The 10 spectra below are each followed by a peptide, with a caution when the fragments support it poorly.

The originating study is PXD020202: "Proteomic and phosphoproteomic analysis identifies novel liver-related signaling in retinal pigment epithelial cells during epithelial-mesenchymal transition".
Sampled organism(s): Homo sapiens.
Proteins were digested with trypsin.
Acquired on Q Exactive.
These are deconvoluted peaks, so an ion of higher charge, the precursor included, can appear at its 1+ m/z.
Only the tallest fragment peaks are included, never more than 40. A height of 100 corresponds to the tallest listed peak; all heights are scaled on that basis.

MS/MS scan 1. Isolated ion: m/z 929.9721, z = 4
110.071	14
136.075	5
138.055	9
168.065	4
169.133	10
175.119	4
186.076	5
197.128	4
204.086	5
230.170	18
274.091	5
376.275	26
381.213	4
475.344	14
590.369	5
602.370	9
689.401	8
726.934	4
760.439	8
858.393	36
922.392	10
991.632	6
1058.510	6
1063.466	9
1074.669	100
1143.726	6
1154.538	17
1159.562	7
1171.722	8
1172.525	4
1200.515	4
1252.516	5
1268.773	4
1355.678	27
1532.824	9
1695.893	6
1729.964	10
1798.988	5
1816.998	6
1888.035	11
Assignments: [(175.119, "y1 +R"), (922.392, "y8"), (991.632, "b4"), (858.393, "y8-CH4SO"), (1058.510, "y10-CH4SO"), (1159.562, "y11-CH4SO"), (1355.678, "y13-CH4SO"), (1074.669, "b5-H3PO4"), (1171.722, "b6-H3PO4"), (1268.773, "b7-H3PO4"), (1532.824, "b9-H2O"), (726.934, "b9-H3PO4^2+"), (1695.893, "b10-H2O"), (1729.964, "b11-H3PO4"), (1816.998, "b12-H3PO4"), (1888.035, "b13-H3PO4"), (136.075, "Imm-Y"), (230.170, "tag ion")]
Shortlist: {"(tmt)-LQYK(tmt)T(ph)PPPSYNSALAQPVTTVPSM(ox)GETER": 0.85}

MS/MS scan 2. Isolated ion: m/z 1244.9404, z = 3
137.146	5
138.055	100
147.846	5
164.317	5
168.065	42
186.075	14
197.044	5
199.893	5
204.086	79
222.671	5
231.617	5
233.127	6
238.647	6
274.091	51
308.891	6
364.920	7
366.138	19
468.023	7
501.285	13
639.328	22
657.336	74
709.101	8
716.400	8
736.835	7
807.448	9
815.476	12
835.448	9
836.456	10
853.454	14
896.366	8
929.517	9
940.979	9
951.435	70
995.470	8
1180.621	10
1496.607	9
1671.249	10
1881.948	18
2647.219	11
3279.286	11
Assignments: [(716.400, "y6"), (815.476, "y7 +V"), (929.517, "y8 +N"), (1180.621, "y10 +NH"), (940.979, "y18^2+"), (501.285, "b3 +(tmt)-AEA"), (951.435, "b7"), (657.336, "b5-H3PO4"), (853.454, "b7-H3PO4")]
Shortlist: {"(tmt)-AEASS(ph)PVPYLSPETNPASSTSAVNHNVNLTNVR": 0.70, "(tmt)-AEAS(ph)SPVPYLSPETNPASSTSAVNHNVNLTNVR": 0.20}
Same sequence; the site is what is uncertain.

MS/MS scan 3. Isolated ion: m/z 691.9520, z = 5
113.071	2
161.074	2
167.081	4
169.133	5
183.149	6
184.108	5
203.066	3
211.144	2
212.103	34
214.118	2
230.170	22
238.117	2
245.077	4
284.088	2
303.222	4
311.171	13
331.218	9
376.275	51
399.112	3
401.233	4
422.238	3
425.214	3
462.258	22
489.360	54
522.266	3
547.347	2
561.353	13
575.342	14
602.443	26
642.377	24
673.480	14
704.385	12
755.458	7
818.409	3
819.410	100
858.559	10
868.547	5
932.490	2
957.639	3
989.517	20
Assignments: [(376.275, "y1 +K(tmt)"), (489.360, "y2 +L"), (602.443, "y3 +I"), (673.480, "y4 +A"), (858.559, "y6 +NA"), (331.218, "b1 +(tmt)-T"), (462.258, "b2 +M"), (575.342, "b3 +L"), (704.385, "b4 +E"), (819.410, "b5 +D"), (932.490, "b6 +L"), (989.517, "b7 +G"), (303.222, "a1"), (547.347, "a3"), (183.149, "PL-CO internal"), (184.108, "PN-CO internal"), (211.144, "PL internal"), (212.103, "PN internal"), (214.118, "NV internal"), (245.077, "ED internal"), (311.171, "PNV internal"), (422.238, "PLPN internal"), (425.214, "PNVN internal"), (230.170, "tag ion")]
Shortlist: {"(tmt)-TMLEDLGMDDEGDDDPVPLPNVNAAILK(tmt)": 0.90}

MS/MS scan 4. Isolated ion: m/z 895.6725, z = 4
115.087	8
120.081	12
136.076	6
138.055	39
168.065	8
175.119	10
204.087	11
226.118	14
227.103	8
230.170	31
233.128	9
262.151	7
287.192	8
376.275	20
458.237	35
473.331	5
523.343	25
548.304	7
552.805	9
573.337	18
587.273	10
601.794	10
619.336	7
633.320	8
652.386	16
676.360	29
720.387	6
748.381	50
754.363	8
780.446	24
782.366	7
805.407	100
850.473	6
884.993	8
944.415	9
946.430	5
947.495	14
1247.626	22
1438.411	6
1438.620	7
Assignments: [(175.119, "y1 +R"), (458.237, "y4 +GPE"), (587.273, "y5 +E"), (944.415, "y8 +PEM"), (287.192, "b1 +(tmt)-G"), (548.304, "b4 +FGG"), (619.336, "b5 +A"), (676.360, "b6 +G"), (805.407, "b7 +E"), (120.081, "Imm-F"), (230.170, "tag ion")]
Shortlist: {"(tmt)-GFGGAGELGQT(ph)PQVQAALSVSQENPEMEGPER": 0.65, "(tmt)-GFGGAGELGQTPQVQAALSVS(ph)QENPEMEGPER": 0.10, "(tmt)-GFGGAGELGQTPQVQAALS(ph)VSQENPEMEGPER": 0.10}
Same sequence; the site is what is uncertain.

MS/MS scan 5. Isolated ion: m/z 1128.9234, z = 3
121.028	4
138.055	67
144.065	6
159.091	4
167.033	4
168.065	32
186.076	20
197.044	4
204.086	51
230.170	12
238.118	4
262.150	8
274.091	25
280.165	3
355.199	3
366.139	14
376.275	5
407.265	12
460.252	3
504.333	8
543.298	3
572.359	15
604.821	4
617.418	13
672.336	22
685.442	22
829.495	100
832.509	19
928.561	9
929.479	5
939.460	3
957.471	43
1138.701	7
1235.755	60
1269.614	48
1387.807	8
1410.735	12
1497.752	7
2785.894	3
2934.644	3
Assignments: [(376.275, "y1 +K(tmt)"), (504.333, "y2 +Q"), (617.418, "y3 +I"), (829.495, "y5 +PD"), (928.561, "y6 +V"), (1138.701, "y8 +PI"), (1235.755, "y9 +P"), (543.298, "b3 +(tmt)-SPE"), (672.336, "b4 +E"), (957.471, "b7 +PST"), (1410.735, "b12"), (1497.752, "b13 +S"), (939.460, "b7-H2O"), (929.479, "a7"), (355.199, "PGTV internal"), (407.265, "PPIV internal"), (230.170, "tag ion")]
Shortlist: {"(tmt)-SPEEPSTPGTVVSS(ph)PSISTPPIVPDIQK(tmt)": 0.45, "(tmt)-SPEEPSTPGTVVSSPSIST(ph)PPIVPDIQK(tmt)": 0.20, "(tmt)-SPEEPSTPGTVVSSPSIS(ph)TPPIVPDIQK(tmt)": 0.10, "(tmt)-SPEEPSTPGTVVSSPS(ph)ISTPPIVPDIQK(tmt)": 0.10}
Same sequence; the site is what is uncertain.

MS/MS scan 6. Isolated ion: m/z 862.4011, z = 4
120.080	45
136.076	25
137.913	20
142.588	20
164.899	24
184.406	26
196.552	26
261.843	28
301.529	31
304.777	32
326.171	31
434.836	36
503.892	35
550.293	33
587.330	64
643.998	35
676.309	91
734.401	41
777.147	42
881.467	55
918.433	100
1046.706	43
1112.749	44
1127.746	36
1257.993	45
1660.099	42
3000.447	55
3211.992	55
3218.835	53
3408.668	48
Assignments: [(676.309, "y6"), (918.433, "y8 +LE"), (587.330, "b3 +(tmt)-TQQ"), (734.401, "b4 +F"), (881.467, "b5 +F"), (326.171, "PDL internal"), (120.080, "Imm-F")]
Shortlist: {"(tmt)-TQQFFDEM(ox)ADPDLLEESSSLLEPSEMGR": 0.60}

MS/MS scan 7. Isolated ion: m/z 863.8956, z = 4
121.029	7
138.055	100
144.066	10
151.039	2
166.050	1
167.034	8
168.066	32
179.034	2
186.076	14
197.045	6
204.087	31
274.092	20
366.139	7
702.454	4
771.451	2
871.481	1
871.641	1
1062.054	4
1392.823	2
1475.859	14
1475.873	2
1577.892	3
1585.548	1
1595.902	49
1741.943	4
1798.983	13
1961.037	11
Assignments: no assignments
Shortlist: {"(tmt)-TGT(ph)VVALEVDHFSNVGNTQDLS(ph)QSIM(ox)ER": 0.10, "(tmt)-TGT(ph)VVALEVDHFSNVGNTQDLSQS(ph)IM(ox)ER": 0.10, "(tmt)-GHSLDANSGGRSPDTHSGGHSSSSNSYGQSHR": 0.05, "(tmt)-TGT(ph)VVALEVDHFS(ph)NVGNTQDLSQSIM(ox)ER": 0.05}

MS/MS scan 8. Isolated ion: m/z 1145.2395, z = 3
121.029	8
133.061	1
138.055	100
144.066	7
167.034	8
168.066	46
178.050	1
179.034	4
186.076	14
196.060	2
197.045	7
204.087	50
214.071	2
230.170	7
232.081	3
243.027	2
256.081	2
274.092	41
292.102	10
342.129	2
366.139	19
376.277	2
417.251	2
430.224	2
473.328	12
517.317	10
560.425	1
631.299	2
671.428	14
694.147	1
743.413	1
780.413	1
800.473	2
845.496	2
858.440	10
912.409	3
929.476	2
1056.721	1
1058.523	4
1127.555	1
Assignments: [(376.277, "y1 +K(tmt)"), (473.328, "y2 +P"), (671.428, "y4 +PT"), (800.473, "y5 +E"), (517.317, "b3 +(tmt)-SLS"), (743.413, "b5 +PE"), (858.440, "b6 +D"), (929.476, "b7 +A"), (1058.523, "b8 +E"), (230.170, "tag ion")]
Shortlist: {"(tmt)-SLSPEDAESLSVLSVPS(ph)PDTANQEPTPK(tmt)": 0.40, "(tmt)-SLSPEDAES(ph)LSVLSVPSPDTANQEPTPK(tmt)": 0.15, "(tmt)-SLSPEDAESLSVLSVPSPDT(ph)ANQEPTPK(tmt)": 0.10, "(tmt)-SLSPEDAESLSVLS(ph)VPSPDTANQEPTPK(tmt)": 0.10}
Same sequence; the site is what is uncertain.

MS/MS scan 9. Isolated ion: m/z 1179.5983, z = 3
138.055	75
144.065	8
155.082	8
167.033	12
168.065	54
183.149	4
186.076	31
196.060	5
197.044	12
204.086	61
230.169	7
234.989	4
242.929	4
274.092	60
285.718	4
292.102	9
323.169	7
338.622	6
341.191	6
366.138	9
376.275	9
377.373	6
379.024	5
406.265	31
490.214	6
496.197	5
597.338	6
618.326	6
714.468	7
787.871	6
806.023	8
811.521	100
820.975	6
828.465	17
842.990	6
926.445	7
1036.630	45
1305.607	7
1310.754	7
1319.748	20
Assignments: [(376.275, "y1 +K(tmt)"), (714.468, "y4 +PQL"), (811.521, "y5 +P"), (406.265, "y5^2+"), (1036.630, "y7 +PQ"), (1319.748, "y10 +PGE"), (926.445, "b6"), (828.465, "b6-H3PO4"), (323.169, "PQP internal"), (230.169, "tag ion")]
Shortlist: {"(tmt)-LSLTS(ph)DPEEGDPLALGPESPGEPQPPQLK(tmt)": 0.30, "(tmt)-LSLT(ph)SDPEEGDPLALGPESPGEPQPPQLK(tmt)": 0.15, "(tmt)-LS(ph)LTSDPEEGDPLALGPESPGEPQPPQLK(tmt)": 0.10}
Same sequence; the site is what is uncertain.

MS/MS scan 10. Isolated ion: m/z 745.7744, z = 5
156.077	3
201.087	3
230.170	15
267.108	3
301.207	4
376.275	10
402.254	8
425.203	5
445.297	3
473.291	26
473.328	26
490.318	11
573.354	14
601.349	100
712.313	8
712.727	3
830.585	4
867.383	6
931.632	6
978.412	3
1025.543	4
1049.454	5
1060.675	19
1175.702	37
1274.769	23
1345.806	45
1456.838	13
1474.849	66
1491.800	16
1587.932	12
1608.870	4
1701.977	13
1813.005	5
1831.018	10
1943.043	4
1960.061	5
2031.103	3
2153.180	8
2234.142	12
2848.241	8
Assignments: [(376.275, "y1 +K(tmt)"), (473.328, "y2 +P"), (830.585, "y3 +K(tmt)"), (931.632, "y4 +T"), (1060.675, "y5 +E"), (1175.702, "y6 +D"), (1274.769, "y7 +V"), (1345.806, "y8 +A"), (1474.849, "y9 +E"), (1587.932, "y10 +I"), (1701.977, "y11 +N"), (1831.018, "y12 +E"), (1960.061, "y13 +E"), (2031.103, "y14 +A"), (301.207, "b1 +(tmt)-A"), (402.254, "b2 +T"), (473.291, "b3 +A"), (601.349, "b4 +Q"), (1025.543, "b8"), (1456.838, "y9-H2O"), (1813.005, "y12-H2O"), (1943.043, "y13-NH3"), (445.297, "a3"), (573.354, "a4"), (201.087, "AE internal"), (425.203, "PPTE internal"), (230.170, "tag ion")]
Shortlist: {"(tmt)-ATAQPPTETGES(ph)SQAEENIEAVDETK(tmt)PK(tmt)": 0.35, "(tmt)-ATAQPPTETGESS(ph)QAEENIEAVDETK(tmt)PK(tmt)": 0.30, "(tmt)-ATAQPPTET(ph)GESSQAEENIEAVDETK(tmt)PK(tmt)": 0.30}
Same sequence; the site is what is uncertain.